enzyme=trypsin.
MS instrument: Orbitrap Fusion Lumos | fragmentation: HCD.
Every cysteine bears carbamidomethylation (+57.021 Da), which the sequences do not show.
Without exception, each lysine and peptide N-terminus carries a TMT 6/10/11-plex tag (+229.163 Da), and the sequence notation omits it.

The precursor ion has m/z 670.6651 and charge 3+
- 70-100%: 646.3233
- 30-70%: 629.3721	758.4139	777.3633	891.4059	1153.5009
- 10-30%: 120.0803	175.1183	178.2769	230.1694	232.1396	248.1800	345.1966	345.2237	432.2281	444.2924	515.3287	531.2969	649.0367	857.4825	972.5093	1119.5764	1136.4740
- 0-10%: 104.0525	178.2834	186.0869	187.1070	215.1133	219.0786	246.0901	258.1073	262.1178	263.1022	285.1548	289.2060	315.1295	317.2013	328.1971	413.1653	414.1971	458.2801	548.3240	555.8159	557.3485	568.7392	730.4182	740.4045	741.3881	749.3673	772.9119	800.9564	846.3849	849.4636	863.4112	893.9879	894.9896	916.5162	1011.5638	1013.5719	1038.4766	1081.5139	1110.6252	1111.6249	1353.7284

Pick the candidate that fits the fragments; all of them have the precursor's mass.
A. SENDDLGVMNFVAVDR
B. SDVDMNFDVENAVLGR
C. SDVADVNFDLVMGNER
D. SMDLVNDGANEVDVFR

Choice B, SDVDMNFDVENAVLGR. b and y ions matched: 2 for A, 18 for B, 4 for C and 2 for D.

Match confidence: firm
Fragment assignments: 175.1183 [y1], 232.1396 [y2], 345.2237 [y3], 444.2924 [y4], 515.3287 [y5], 629.3721 [y6], 758.4139 [y7], 857.4825 [y8], 972.5093 [y9], 1119.5764 [y10], 317.2013 [b1], 432.2281 [b2], 531.2969 [b3], 646.3233 [b4], 777.3633 [b5], 891.4059 [b6], 1038.4766 [b7], 1153.5009 [b8], 215.1133 [y2-NH3], 328.1971 [y3-NH3], 740.4045 [y7-H2O], 741.3881 [y7-NH3], 1136.4740 [b8-NH3], 289.2060 [a1], 749.3673 [a5], 863.4112 [a6], 186.0869 [NA internal], 246.0901 [MN internal], 262.1178 [NF internal], 263.1022 [FD internal], 285.1548 [NAV internal], 315.1295 [ENA internal], 414.1971 [VENA internal], 104.0525 [imm(M)], 120.0803 [imm(F)], 230.1694 [whole tag]